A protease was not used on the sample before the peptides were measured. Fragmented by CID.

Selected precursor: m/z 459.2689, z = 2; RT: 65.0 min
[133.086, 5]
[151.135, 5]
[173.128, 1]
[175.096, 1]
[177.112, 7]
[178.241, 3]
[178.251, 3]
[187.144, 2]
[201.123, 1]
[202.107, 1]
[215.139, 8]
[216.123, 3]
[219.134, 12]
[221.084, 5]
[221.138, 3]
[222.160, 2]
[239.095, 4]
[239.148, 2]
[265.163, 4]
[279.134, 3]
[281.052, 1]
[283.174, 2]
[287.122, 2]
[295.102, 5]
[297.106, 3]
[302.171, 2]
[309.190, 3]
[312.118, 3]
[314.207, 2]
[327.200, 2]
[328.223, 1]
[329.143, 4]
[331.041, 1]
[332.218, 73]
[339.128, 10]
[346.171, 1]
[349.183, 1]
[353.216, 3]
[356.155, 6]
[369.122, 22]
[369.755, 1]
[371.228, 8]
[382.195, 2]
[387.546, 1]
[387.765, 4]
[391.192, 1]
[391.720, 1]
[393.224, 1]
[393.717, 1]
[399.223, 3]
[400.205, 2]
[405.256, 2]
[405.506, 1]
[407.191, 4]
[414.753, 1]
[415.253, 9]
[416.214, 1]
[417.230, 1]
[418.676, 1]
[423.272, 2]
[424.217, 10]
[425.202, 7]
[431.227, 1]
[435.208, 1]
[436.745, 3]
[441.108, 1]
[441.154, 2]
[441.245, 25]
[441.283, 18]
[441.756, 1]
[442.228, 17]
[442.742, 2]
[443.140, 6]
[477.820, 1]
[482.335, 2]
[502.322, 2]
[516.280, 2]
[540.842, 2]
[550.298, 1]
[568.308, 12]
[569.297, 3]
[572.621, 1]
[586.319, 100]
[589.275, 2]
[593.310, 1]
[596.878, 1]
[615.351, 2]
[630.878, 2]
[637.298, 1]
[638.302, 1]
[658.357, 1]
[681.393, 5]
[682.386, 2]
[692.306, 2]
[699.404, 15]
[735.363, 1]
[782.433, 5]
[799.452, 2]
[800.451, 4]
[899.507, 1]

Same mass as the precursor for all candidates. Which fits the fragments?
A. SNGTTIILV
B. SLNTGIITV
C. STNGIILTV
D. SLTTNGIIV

B; SLNTGIITV.

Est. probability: 95%
Annotated peaks:
586.319 b6+
332.218 y3+
699.404 b7+
219.134 y2+
568.308 b6-H2O+
215.139 internal IT
681.393 b7-H2O+
782.433 b8-H2O+
800.451 b8+
569.297 b6-NH3+
314.207 y3-H2O+
187.144 internal IT-CO
502.322 y5+
173.128 a2+
328.223 internal IIT
201.123 b2+
416.214 b4+